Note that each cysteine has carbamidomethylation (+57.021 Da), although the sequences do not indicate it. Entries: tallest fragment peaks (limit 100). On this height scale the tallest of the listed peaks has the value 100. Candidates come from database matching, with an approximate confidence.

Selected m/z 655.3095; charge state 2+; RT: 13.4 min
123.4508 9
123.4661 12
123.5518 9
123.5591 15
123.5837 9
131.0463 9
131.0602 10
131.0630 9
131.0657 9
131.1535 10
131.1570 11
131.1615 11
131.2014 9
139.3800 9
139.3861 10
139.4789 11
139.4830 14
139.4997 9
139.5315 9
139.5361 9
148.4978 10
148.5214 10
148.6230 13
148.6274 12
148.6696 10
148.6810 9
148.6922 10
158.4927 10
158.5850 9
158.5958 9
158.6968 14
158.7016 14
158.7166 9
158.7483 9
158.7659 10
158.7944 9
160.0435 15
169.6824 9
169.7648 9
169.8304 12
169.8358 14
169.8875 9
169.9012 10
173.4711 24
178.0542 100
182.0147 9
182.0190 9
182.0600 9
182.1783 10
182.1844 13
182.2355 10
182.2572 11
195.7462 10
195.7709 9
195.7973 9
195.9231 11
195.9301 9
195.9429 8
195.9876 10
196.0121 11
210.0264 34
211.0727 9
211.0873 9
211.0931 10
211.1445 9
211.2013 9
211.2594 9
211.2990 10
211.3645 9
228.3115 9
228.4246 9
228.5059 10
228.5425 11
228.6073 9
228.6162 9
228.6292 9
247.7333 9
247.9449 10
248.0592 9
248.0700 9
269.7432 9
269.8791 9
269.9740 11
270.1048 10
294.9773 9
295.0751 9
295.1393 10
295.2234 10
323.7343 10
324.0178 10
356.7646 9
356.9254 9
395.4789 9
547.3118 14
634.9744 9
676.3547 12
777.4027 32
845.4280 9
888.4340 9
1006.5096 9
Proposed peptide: ESSTQTEGELTK (good)
Monoisotopic mass: 1308.6045 Da
Matched intensity: 7%
Bonds covered: 4 of 11
Labelled peaks: 777.4027 -> y7; 547.3118 -> y5; 676.3547 -> y6; 888.4340 -> y8-NH3; 1006.5096 -> y9

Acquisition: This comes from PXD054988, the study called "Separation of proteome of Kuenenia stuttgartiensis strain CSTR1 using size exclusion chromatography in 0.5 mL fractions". The sample under study is from Candidatus Kuenenia stuttgartensis. Recorded for this sample: run type: fraction series; strain: CSTR1; material: cell extract; extract: size exclusion fraction F18 (0.5 mL); fraction: F18. The protein sample was treated with trypsin for digestion. MS instrument: Orbitrap Fusion | fragmentation: HCD.